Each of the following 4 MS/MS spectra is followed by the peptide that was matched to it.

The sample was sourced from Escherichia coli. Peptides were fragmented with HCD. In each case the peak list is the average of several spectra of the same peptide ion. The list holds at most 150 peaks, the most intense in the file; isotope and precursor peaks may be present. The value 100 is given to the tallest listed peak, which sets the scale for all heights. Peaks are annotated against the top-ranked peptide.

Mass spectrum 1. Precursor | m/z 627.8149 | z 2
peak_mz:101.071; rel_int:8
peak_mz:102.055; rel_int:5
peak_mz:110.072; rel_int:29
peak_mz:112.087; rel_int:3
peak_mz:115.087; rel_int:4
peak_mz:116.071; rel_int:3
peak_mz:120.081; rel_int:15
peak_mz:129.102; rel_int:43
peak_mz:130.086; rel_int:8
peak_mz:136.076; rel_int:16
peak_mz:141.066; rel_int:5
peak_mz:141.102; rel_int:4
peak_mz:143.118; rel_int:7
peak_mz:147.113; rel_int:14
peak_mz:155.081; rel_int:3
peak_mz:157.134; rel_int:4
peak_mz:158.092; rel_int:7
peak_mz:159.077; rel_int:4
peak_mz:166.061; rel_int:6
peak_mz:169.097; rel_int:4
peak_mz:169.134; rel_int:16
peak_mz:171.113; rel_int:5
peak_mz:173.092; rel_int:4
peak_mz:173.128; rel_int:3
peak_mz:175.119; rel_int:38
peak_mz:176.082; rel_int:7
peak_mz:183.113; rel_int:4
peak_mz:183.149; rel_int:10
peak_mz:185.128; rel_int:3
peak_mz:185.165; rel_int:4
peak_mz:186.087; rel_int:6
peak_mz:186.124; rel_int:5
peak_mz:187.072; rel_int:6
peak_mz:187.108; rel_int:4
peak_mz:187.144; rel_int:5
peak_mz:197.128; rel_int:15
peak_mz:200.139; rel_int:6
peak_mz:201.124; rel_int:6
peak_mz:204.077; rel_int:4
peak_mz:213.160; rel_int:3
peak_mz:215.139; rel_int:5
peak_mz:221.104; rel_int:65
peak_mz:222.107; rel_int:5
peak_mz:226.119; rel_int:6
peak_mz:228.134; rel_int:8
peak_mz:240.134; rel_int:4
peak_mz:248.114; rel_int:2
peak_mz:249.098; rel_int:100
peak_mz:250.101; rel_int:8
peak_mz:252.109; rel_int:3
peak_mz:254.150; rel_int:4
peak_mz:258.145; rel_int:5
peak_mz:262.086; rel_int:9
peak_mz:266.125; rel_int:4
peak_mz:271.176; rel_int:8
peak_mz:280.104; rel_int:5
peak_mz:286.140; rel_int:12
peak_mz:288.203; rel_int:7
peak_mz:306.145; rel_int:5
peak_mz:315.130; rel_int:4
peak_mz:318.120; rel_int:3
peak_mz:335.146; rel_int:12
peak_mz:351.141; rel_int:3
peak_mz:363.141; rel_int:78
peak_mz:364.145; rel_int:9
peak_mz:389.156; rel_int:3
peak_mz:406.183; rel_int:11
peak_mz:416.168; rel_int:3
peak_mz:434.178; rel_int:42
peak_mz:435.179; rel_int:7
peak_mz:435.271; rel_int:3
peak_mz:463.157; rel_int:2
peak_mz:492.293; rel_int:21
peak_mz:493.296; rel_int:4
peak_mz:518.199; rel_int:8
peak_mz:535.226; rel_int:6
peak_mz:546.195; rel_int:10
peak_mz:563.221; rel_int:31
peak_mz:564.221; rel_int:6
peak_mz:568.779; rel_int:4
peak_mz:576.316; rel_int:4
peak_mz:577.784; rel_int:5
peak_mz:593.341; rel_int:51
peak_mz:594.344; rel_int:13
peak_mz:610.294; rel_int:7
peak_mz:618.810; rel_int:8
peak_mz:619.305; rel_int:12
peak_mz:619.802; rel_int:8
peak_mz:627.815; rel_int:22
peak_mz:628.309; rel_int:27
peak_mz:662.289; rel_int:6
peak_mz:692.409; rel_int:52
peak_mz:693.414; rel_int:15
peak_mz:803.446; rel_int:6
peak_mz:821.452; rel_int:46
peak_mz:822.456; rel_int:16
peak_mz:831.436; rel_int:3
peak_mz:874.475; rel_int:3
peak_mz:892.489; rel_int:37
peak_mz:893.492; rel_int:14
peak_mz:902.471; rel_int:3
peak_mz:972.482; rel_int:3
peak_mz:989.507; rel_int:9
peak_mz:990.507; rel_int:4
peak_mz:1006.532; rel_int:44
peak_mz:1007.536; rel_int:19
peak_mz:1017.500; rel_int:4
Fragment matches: 102.055 -> E immonium, 110.072 -> H immonium, 112.087 -> R-NH3 immonium, 120.081 -> F immonium, 141.066 -> TG-H2O internal, 158.092 -> y1-NH3, 159.077 -> TG internal, 173.128 -> VT-CO internal, 175.119 -> y1, 183.113 -> VT-H2O internal, 186.087 -> NA internal, 201.124 -> VT internal, 221.104 -> a2, 222.107 -> a2 M+1, 240.134 -> VTG-H2O internal, 249.098 -> b2, 250.101 -> b2 M+1, 252.109 -> HN internal, 258.145 -> VTG internal, 271.176 -> y2-NH3, 288.203 -> y2, 306.145 -> TGF internal, 315.130 -> NAE internal, 335.146 -> a3, 363.141 -> b3, 364.145 -> b3 M+1, 406.183 -> a4, 416.168 -> b4-H2O, 434.178 -> b4, 435.179 -> b4 M+1, 435.271 -> y3, 492.293 -> y4, 493.296 -> y4 M+1, 535.226 -> a5, 546.195 -> b5-NH3, 563.221 -> b5, 564.221 -> b5 M+1, 576.316 -> y5-NH3, 593.341 -> y5, 594.344 -> y5 M+1, 618.810 -> prec-H2O²⁺, 619.305 -> prec-NH3²⁺, 619.802 -> prec-NH3²⁺ M+1, 627.815 -> prec²⁺, 628.309 -> prec²⁺ M+1, 662.289 -> b6, 692.409 -> y6, 693.414 -> y6 M+1, 803.446 -> y7-H2O, 821.452 -> y7, 822.456 -> y7 M+1, 874.475 -> y8-H2O, 892.489 -> y8, 893.492 -> y8 M+1, 989.507 -> y9-NH3, 990.507 -> y9-NH3 M+1, 1006.532 -> y9, 1007.536 -> y9 M+1
First choice: E[Glu->pyro-Glu]HNAEVTGFIR (very strong)
PTMs: cyclisation to pyroglutamate on E1
Bonds covered: 9 of 10

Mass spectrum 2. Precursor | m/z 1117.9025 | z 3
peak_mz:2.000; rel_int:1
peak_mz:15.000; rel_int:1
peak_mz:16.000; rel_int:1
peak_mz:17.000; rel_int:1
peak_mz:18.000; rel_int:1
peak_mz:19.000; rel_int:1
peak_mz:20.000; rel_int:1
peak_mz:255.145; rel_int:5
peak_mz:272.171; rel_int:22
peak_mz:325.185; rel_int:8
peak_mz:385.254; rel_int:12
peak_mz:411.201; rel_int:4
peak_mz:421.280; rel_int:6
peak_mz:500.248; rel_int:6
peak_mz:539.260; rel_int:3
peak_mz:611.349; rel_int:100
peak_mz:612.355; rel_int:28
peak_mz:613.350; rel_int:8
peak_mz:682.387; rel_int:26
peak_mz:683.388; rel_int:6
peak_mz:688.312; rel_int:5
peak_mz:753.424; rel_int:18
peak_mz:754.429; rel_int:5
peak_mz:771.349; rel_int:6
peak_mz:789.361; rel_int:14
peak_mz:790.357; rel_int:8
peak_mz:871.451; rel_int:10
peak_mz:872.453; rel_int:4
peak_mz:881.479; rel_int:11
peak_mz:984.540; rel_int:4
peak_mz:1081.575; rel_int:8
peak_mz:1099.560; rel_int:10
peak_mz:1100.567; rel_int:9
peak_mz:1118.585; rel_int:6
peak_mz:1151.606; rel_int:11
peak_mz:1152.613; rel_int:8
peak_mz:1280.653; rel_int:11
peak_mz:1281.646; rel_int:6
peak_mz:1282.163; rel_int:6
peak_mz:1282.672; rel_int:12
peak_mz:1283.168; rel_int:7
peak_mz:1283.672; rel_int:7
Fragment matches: 255.145 -> y2-NH3, 272.171 -> y2, 385.254 -> y3, 411.201 -> b3-H2O, 421.280 -> PPLL internal, 500.248 -> b4, 539.260 -> b5-H2O, 611.349 -> y5, 612.355 -> y5 M+1, 613.350 -> y5 M+2, 682.387 -> y6, 683.388 -> y6 M+1, 688.312 -> b6, 753.424 -> y7, 754.429 -> y7 M+1, 771.349 -> b7-H2O, 789.361 -> b7, 790.357 -> b7 M+1, 881.479 -> y8, 1151.606 -> y11, 1152.613 -> y11 M+1, 1280.653 -> y12, 1281.646 -> y12 M+1, 1282.163 -> y24²⁺, 1282.672 -> y24²⁺ M+1, 1283.168 -> y24²⁺ M+2, 1283.672 -> y24²⁺ M+3
First choice: ELWAGMTPPLLSSFEIDALEAAQQAAPELPR (strong)
PTMs: none
Bonds covered: 11 of 30

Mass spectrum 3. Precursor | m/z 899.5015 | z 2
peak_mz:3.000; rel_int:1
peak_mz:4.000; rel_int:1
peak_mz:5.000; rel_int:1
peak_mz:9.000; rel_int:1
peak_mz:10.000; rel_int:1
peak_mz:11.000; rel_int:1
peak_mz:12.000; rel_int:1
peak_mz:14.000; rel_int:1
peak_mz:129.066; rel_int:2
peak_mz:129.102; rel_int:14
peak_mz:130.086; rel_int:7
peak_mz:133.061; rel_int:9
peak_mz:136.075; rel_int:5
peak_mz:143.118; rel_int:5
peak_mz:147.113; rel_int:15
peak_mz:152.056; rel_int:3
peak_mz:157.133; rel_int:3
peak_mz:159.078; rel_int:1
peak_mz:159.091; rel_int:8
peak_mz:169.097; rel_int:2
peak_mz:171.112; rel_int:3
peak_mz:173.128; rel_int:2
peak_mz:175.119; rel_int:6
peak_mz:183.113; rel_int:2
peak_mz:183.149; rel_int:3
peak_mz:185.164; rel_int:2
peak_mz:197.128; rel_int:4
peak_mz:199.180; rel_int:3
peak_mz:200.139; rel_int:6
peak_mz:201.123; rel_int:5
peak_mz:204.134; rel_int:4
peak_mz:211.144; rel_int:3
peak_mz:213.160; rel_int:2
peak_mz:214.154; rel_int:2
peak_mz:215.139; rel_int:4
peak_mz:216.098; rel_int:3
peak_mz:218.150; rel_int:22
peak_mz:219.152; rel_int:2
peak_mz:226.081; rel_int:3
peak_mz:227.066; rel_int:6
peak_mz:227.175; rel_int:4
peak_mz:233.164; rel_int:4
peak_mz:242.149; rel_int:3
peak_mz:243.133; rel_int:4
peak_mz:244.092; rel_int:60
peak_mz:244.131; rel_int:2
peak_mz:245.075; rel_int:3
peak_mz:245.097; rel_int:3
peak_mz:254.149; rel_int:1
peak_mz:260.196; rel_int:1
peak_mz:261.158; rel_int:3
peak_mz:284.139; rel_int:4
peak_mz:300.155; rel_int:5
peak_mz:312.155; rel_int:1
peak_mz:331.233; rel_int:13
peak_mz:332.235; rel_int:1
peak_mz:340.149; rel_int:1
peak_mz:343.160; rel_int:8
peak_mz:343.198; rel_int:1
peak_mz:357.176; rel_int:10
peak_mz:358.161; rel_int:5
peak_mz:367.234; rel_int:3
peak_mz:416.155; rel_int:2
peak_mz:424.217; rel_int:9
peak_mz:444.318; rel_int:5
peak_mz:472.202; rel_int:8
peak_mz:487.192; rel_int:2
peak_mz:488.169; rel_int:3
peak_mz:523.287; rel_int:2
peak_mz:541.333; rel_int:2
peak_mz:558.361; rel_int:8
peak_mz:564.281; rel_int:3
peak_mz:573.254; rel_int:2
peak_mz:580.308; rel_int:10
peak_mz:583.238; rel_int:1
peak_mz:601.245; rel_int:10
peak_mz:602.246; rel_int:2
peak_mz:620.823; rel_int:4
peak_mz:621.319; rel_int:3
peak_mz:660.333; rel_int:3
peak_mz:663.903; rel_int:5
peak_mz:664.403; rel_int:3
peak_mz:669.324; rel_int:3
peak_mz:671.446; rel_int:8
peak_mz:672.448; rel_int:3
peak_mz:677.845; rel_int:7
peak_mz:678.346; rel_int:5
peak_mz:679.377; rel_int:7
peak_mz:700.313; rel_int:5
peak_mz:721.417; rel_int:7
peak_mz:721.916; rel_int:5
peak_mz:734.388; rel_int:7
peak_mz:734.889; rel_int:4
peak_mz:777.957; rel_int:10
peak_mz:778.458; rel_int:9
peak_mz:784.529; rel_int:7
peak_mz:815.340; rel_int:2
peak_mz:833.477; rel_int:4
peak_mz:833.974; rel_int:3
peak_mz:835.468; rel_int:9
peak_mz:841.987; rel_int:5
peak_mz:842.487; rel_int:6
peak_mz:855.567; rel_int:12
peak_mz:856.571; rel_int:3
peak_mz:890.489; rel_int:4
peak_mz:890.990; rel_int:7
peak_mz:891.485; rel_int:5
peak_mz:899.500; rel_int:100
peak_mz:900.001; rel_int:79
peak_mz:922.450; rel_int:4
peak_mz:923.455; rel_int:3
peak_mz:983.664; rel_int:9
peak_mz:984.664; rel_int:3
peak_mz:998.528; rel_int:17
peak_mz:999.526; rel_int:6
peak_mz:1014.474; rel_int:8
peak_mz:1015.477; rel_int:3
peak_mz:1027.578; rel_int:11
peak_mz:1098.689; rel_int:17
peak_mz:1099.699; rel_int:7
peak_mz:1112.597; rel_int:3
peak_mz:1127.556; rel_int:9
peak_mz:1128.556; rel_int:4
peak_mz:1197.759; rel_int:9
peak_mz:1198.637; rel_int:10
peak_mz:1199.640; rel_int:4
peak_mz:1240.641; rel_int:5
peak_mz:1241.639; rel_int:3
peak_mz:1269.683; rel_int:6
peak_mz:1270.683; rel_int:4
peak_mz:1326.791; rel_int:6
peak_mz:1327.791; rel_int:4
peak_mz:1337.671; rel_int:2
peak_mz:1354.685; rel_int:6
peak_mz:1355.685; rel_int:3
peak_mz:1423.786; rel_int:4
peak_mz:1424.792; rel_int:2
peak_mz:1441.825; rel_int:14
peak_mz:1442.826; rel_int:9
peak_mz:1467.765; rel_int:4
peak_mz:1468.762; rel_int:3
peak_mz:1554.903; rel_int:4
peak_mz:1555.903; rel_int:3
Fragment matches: 129.102 -> y1-H2O, 130.086 -> y1-NH3, 147.113 -> y1, 199.180 -> LL-CO internal, 200.139 -> y2-H2O, 201.123 -> y2-NH3, 214.154 -> QI-CO internal, 216.098 -> a2, 218.150 -> y2, 219.152 -> y2 M+1, 226.081 -> b2-H2O, 227.066 -> b2-NH3, 227.175 -> LL internal, 242.149 -> QI internal, 244.092 -> b2, 244.131 -> DK internal, 245.075 -> DE internal, 245.097 -> b2 M+1, 331.233 -> y3, 332.235 -> y3 M+1, 340.149 -> b3-NH3, 343.198 -> VDK internal, 357.176 -> b3, 358.161 -> IDE internal, 444.318 -> y4, 472.202 -> b4, 541.333 -> y5-NH3, 558.361 -> y5, 564.281 -> b10²⁺, 573.254 -> a5, 583.238 -> b5-H2O, 601.245 -> b5, 602.246 -> b5 M+1, 620.823 -> b11²⁺, 621.319 -> b11²⁺ M+1, 663.903 -> y12²⁺, 664.403 -> y12²⁺ M+1, 671.446 -> y6, 672.448 -> y6 M+1, 677.845 -> b12²⁺, 678.346 -> b12²⁺ M+1, 700.313 -> b6, 721.417 -> y13²⁺, 721.916 -> y13²⁺ M+1, 734.388 -> b13²⁺, 734.889 -> b13²⁺ M+1, 777.957 -> y14²⁺, 778.458 -> y14²⁺ M+1, 784.529 -> y7, 815.340 -> b7, 833.477 -> y15-NH3²⁺, 833.974 -> y15-NH3²⁺ M+1, 841.987 -> y15²⁺, 842.487 -> y15²⁺ M+1, 855.567 -> y8, 856.571 -> y8 M+1, 890.489 -> prec-H2O²⁺, 890.990 -> prec-NH3²⁺, 891.485 -> prec-NH3²⁺ M+1, 899.500 -> prec²⁺, 900.001 -> prec²⁺ M+1, 983.664 -> y9, 984.664 -> y9 M+1, 1014.474 -> b9, 1015.477 -> b9 M+1, 1098.689 -> y10, 1099.699 -> y10 M+1, 1127.556 -> b10, 1128.556 -> b10 M+1, 1197.759 -> y11, 1240.641 -> b11, 1241.639 -> b11 M+1, 1326.791 -> y12, 1327.791 -> y12 M+1, 1354.685 -> b12, 1355.685 -> b12 M+1, 1441.825 -> y13, 1442.826 -> y13 M+1, 1467.765 -> b13, 1468.762 -> b13 M+1, 1554.903 -> y14, 1555.903 -> y14 M+1
First choice: DQIDEVDKALLNLLAK (very strong)
PTMs: none
Bonds covered: 15 of 15

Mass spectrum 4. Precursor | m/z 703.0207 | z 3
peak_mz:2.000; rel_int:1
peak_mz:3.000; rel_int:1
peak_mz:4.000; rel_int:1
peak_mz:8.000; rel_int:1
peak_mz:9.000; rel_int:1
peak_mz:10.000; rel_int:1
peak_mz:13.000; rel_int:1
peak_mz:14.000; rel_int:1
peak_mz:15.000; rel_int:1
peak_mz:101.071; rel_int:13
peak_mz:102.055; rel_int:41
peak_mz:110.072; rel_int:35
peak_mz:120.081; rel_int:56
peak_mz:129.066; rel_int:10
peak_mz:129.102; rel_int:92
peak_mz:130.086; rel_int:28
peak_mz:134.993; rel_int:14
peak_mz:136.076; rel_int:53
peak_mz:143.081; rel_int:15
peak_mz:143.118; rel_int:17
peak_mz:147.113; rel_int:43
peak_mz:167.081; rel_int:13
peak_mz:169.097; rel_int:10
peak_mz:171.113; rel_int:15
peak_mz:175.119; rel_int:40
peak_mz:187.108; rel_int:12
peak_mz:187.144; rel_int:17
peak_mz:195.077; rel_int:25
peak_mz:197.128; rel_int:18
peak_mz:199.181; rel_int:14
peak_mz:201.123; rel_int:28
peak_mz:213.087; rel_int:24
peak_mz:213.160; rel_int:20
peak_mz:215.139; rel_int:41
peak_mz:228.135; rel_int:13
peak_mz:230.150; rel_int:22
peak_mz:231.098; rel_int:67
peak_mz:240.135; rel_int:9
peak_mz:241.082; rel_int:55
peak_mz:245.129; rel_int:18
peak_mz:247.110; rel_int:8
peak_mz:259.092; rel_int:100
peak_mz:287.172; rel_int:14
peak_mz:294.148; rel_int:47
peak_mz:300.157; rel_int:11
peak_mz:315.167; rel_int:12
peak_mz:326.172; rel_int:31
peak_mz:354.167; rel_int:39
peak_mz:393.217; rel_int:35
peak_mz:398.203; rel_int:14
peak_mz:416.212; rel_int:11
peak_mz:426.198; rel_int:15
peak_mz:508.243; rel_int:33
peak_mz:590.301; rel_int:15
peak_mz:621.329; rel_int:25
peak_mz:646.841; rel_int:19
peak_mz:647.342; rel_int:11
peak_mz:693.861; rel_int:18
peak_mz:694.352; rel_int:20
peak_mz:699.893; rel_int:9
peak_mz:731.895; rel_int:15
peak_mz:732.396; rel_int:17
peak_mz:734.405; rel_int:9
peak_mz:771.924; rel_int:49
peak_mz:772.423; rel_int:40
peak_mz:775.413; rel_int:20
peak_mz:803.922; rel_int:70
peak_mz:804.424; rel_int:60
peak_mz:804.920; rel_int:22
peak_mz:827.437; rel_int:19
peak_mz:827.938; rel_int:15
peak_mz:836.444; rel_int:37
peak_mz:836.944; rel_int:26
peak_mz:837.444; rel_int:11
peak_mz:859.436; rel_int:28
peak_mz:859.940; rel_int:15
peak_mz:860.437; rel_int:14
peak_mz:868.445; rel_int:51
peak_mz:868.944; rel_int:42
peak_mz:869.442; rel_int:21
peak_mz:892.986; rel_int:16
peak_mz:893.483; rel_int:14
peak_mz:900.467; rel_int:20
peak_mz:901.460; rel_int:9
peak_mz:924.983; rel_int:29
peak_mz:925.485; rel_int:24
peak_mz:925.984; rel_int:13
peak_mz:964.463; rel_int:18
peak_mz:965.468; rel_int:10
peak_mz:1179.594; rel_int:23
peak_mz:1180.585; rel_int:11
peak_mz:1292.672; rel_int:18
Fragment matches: 102.055 -> a1, 129.102 -> y1-H2O, 130.086 -> y1-NH3, 143.118 -> GI-CO internal, 147.113 -> y1, 171.113 -> GI internal, 201.123 -> LS internal, 230.150 -> y2-CH4SO, 231.098 -> a2, 241.082 -> b2-H2O, 247.110 -> VM[Oxidation] internal, 259.092 -> b2, 294.148 -> y2, 300.157 -> IEG internal, 315.167 -> GSGI internal, 354.167 -> b3-H2O, 393.217 -> y3, 508.243 -> y4, 590.301 -> y10²⁺, 621.329 -> y5, 646.841 -> y11²⁺, 647.342 -> y11²⁺ M+1, 699.893 -> y13-CH4SO²⁺, 731.895 -> y13²⁺, 732.396 -> y13²⁺ M+1, 734.405 -> y6, 771.924 -> y15-CH4SO²⁺, 772.423 -> y15-CH4SO²⁺ M+1, 775.413 -> y14²⁺, 803.922 -> y15²⁺, 804.424 -> y15²⁺ M+1, 804.920 -> y15²⁺ M+2, 836.444 -> y16-CH4SO²⁺, 836.944 -> y16-CH4SO²⁺ M+1, 837.444 -> y16-CH4SO²⁺ M+2, 859.436 -> y16-H2O²⁺, 859.940 -> y16-H2O²⁺ M+1, 860.437 -> y16-H2O²⁺ M+2, 868.445 -> y16²⁺, 868.944 -> y16²⁺ M+1, 869.442 -> y16²⁺ M+2, 892.986 -> y17-CH4SO²⁺, 893.483 -> y17-CH4SO²⁺ M+1, 900.467 -> y8-CH4SO, 901.460 -> y8-CH4SO M+1, 924.983 -> y17²⁺, 925.485 -> y17²⁺ M+1, 925.984 -> y17²⁺ M+2, 964.463 -> y8, 965.468 -> y8 M+1, 1179.594 -> y10, 1180.585 -> y10 M+1, 1292.672 -> y11
First choice: EEIEGSGILSKDDIIDVM[Oxidation]K (very strong)
PTMs: oxidation on M18
Bonds covered: 14 of 18